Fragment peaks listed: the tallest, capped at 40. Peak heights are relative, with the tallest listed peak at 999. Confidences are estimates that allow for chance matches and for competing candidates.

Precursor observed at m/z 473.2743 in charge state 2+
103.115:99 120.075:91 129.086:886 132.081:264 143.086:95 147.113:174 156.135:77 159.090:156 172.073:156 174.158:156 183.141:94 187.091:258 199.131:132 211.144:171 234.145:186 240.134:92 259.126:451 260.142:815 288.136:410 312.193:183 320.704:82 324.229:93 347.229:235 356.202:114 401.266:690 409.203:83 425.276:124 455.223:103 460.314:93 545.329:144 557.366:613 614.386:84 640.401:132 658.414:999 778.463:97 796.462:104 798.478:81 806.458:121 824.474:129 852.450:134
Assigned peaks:
y1 +K: 147.113
y2 +S: 234.145
y3 +L: 347.229
y4 +L: 460.314
y5 +P: 557.366
y6 +T: 658.414
b2 +TW: 288.136
y6-H2O: 640.401
y6-H2O++: 320.704
a2: 260.142
int(PL): 211.144
int(TPL): 312.193
int(PLL): 324.229
int(TPLL): 425.276
immonium W: 159.090
Putative IDs:
- TWTPLLSK (0.99)
Calculated mass: 944.5331 Da | Precursor error: +1.0 ppm | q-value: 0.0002 | Measured neutral mass: 944.534 Da | Residues the ladder does not order: T1-W2

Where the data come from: Proteins were proteolysed with trypsin.